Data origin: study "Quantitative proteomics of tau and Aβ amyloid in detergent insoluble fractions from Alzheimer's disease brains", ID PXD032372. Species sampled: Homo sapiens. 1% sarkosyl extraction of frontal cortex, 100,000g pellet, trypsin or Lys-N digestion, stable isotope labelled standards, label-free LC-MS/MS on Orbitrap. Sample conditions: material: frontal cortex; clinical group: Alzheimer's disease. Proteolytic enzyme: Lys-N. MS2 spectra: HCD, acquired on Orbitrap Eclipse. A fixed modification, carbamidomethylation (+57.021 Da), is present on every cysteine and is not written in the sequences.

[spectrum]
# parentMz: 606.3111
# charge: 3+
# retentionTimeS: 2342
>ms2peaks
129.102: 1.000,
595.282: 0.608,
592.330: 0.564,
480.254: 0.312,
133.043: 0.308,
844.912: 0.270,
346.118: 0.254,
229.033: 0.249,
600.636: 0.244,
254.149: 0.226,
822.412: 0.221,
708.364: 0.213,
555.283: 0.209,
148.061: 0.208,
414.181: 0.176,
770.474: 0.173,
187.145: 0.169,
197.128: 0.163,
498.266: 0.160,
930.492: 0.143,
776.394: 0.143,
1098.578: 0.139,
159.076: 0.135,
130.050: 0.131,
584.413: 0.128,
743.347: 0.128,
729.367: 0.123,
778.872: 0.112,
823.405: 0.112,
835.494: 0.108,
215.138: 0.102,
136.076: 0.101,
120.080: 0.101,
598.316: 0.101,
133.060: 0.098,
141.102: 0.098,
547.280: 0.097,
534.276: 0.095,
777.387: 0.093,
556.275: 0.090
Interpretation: KHRVIGSGCNLDSARF
Est. probability: 90%
Precursor mass error: -2.6 ppm
Explained intensity: 36%
Bonds covered: 7 of 15
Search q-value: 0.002
Protein: L-lactate dehydrogenase B chain (LDHB, P07195)
Protein positions: 156-171
Measured neutral mass: 1815.911 Da
Cleavage: one end was not made by the enzyme
Stretches of unproven order: R3-G8, S13-F16
Fragment annotation:
* 120.080 = Imm-F
* 133.043 = Imm-C(cam)
* 480.254 = y4
* 498.266 = b9 2+
* 555.283 = b10 2+
* 595.282 = y5
* 600.636 = p-NH3 3+
* 708.364 = y6
* 776.394 = y14 2+
* 822.412 = y7
* 835.494 = b8
* 844.912 = y15 2+